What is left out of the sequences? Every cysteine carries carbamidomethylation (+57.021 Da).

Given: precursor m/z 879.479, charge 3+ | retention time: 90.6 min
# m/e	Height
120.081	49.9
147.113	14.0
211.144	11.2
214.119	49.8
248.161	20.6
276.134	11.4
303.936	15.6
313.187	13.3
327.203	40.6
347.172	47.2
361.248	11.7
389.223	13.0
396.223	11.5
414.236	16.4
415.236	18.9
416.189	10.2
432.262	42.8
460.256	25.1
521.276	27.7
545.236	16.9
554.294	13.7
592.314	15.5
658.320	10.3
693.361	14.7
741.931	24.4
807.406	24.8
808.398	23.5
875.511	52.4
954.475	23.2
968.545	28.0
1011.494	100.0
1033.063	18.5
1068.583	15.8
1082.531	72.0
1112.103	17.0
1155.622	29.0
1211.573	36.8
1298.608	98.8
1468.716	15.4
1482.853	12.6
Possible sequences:
* [Carbamyl]-GLLSSAEGEPAVPVLSNHRPPQPLK (confidence 40%)
* anything else (confidence 60%)
Assignments:
* 875.511 = y16^2+
* 214.119 = b2
* 327.203 = b3
* 1155.622 = y22^2+
* 968.545 = y18^2+
* 741.931 = y13^2+
* 1033.063 = y19^2+
* 1112.103 = y21^2+
* 414.236 = b4
* 1068.583 = y20^2+
* 147.113 = y1
* 554.294 = b6-H2O
* 1482.853 = y13
* 396.223 = b4-H2O

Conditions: Sample: Mus musculus. Recorded for this sample: genotype: wild type; health: healthy. Enzyme used for proteolysis: trypsin. The instrument was Q Exactive HF-X, and the fragmentation method was HCD.